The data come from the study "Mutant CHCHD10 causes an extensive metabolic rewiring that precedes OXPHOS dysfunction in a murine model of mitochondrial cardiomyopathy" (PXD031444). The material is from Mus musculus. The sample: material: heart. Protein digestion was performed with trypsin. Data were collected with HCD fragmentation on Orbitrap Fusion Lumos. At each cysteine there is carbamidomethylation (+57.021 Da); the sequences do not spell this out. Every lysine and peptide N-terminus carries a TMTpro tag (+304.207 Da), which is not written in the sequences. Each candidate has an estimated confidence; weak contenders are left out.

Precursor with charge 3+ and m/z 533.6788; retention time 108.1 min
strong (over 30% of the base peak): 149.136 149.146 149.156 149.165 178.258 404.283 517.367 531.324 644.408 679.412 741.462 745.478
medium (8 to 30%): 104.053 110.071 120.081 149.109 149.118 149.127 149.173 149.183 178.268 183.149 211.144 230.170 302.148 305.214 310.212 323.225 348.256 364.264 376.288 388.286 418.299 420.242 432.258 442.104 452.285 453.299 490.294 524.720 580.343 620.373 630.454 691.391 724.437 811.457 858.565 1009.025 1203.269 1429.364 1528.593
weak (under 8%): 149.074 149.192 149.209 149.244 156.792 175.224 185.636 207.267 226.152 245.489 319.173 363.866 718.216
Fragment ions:
302.148  y_3-NH3
305.214  tag ion
310.212  internal PLV
319.173  y_3
376.288  a_1
404.283  b_1
432.258  y_4
517.367  b_2
531.324  y_5
630.454  b_3
644.408  y_6
724.437  y_7-NH3
741.462  y_7
745.478  b_4
858.565  b_5
Candidate peptides:
* VILDLPLVIGSR (very high)
Mods: only the fixed ones
Chemical formula: C68[13C]7H132N16[15N]2O19
Precursor mass error: +3.4 ppm
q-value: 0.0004
Protein match: Thioredoxin-interacting protein (Txnip, Q8BG60)
Location: 289-300
Protein's organism: Mus musculus
Order not shown by the fragments: G10-R12